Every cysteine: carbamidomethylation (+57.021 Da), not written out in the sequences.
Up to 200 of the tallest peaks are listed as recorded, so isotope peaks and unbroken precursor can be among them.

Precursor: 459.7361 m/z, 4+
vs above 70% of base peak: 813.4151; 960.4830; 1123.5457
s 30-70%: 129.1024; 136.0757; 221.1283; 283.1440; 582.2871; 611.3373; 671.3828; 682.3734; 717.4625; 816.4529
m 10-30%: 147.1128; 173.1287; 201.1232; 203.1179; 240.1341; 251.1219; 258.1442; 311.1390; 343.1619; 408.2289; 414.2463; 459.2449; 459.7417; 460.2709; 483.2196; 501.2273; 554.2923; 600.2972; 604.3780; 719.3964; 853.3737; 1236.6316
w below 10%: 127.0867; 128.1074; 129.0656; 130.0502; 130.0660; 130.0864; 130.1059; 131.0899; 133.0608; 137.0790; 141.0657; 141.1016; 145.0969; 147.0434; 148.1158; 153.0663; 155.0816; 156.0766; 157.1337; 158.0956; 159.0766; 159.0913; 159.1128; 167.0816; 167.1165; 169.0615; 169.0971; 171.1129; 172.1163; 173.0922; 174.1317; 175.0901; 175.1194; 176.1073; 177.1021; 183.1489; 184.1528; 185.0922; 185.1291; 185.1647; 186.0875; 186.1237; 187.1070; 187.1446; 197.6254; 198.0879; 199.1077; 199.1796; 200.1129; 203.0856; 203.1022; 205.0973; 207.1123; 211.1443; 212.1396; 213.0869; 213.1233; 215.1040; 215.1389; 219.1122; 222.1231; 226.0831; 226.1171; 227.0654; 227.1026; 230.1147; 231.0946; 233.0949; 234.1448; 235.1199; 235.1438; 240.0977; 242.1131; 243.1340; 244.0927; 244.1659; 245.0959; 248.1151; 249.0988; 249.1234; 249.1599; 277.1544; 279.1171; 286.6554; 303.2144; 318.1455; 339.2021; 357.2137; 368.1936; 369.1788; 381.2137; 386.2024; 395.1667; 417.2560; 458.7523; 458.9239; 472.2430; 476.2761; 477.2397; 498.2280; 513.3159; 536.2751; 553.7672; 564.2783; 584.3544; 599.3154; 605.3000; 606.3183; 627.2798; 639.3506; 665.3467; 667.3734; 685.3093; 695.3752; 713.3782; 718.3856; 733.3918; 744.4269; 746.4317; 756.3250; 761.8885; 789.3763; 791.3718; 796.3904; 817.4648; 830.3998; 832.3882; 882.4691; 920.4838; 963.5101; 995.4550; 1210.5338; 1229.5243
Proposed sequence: EKQDVIYFMAGHNRK
ID confidence: near certain, 99%
Modified residues: none | Molecular formula: C81H126N24O23S | Calculated mass: 1834.9148 Da | Mass error: +0.2 ppm | Intensity explained: 56% | Bond coverage: 12 of 14 | Taxon: Nematostella vectensis | Order taken from the database: E1-K2, G11-H12
Matched peaks:
147.1128 → y1
303.2144 → y2
417.2560 → y3
611.3373 → y5
682.3734 → y6
813.4151 → y7
960.4830 → y8
1123.5457 → y9
1236.6316 → y10
258.1442 → b2
386.2024 → b3
501.2273 → b4
251.1219 → b4^2
600.2972 → b5
713.3782 → b6
129.1024 → y1-H2O
130.0864 → y1-NH3
665.3467 → y6-NH3
796.3904 → y7-NH3
553.7672 → y9-NH3^2
240.1341 → b2-H2O
368.1936 → b3-H2O
369.1788 → b3-NH3
185.0922 → b3-NH3^2
483.2196 → b4-H2O
242.1131 → b4-H2O^2
582.2871 → b5-H2O
695.3752 → b6-H2O
129.0656 → int AG
175.0901 → int MA-CO
187.1070 → int DV-CO
203.0856 → int MA
215.1040 → int DV
244.0927 → int QD
249.1599 → int IY-CO
277.1544 → int IY
279.1171 → int FM
283.1440 → int YF-CO
311.1390 → int YF
343.1619 → int QDV
136.0757 → Y immonium
131.0899 → y1-NH3 iso1
137.0790 → Y immonium iso1
148.1158 → y1 iso1
245.0959 → int QD iso1

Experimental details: Sample species: Nematostella vectensis. The peptides result from digestion with trypsin. Analysis was carried out on Q Exactive. Multiply charged fragments may be listed at their singly charged m/z, since the data were charge-deconvoluted.